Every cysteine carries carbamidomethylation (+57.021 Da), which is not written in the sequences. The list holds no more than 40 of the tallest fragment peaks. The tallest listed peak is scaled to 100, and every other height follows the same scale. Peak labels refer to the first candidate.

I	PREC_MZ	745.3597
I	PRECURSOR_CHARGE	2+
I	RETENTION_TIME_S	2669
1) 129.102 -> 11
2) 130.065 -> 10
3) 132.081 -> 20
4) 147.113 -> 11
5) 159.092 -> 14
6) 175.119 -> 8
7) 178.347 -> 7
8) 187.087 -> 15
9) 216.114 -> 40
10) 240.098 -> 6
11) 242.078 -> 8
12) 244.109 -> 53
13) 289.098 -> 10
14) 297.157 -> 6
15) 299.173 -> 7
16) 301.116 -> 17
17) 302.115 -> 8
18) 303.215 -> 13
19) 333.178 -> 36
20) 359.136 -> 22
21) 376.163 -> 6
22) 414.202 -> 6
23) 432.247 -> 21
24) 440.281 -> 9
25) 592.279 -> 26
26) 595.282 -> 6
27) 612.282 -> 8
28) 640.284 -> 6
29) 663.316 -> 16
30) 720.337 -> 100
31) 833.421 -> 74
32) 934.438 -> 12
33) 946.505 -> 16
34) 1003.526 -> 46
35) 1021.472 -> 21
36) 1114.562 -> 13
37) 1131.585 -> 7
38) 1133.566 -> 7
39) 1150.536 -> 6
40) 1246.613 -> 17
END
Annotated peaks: 147.113 -> y1, 333.178 -> y3, 432.247 -> y4, 592.279 -> y5, 663.316 -> y6, 720.337 -> y7, 833.421 -> y8, 946.505 -> y9, 1003.526 -> y10, 1131.585 -> y11, 1246.613 -> y12, 244.109 -> b2, 359.136 -> b3, 129.102 -> y1-H2O, 1114.562 -> y11-NH3, 216.114 -> a2, 289.098 -> internal GAC, 299.173 -> internal QGL, 301.116 -> internal DQG, 302.115 -> internal WD, 414.202 -> internal DQGL, 159.092 -> imm(W)
Best hit: GWDQGLLGACVGEK 0.99
Mods: only the fixed ones | Elemental formula: C64H100N18O21S | Bonds covered: 11 of 13 | Observed mass: 1488.705 Da | Stretches of unproven order: G1-W2, G12-E13

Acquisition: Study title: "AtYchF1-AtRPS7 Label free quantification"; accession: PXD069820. Sample organism: Arabidopsis thaliana. Recorded for this sample: material: whole seedlings; time: 11 days old. The proteins had been digested by trypsin. Fragmentation: HCD; instrument: Orbitrap Fusion Lumos.